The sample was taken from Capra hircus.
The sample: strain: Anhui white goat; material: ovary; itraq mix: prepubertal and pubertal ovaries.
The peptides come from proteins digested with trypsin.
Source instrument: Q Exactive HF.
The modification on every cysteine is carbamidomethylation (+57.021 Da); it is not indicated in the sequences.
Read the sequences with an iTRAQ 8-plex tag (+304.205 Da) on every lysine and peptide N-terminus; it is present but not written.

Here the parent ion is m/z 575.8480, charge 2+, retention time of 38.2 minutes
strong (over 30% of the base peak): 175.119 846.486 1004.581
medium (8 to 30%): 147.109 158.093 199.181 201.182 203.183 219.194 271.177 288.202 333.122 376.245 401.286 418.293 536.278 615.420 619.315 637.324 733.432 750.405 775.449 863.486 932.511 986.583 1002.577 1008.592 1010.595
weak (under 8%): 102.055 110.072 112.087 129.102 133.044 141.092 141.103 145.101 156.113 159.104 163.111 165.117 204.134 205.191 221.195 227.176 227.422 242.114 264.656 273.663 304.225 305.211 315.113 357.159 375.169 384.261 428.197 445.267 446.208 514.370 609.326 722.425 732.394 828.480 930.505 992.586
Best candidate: ACTILLR
Confidence: 95%
PTMs: only the fixed ones
Formula: C43[13C]7H91N14[15N]O13S
Monoisotopic mass: 1149.6847 Da
Mass error: -2.8 ppm
Intensity explained: 40%
Fragment ions:
175.119,y1
637.324,b3
775.449,y6
376.245,b1
750.405,b4
619.315,b3-H2O
401.286,y3
158.093,y1-NH3
271.177,y2-NH3
615.420,y5
288.202,y2
536.278,b2
863.486,b5
384.261,y3-NH3
375.169,int(CTI)
732.394,b4-H2O
112.087,imm. R-NH3
305.211,tag ion
514.370,y4
357.159,int(CTI-H2O)
609.326,a3
133.044,imm. C(cam)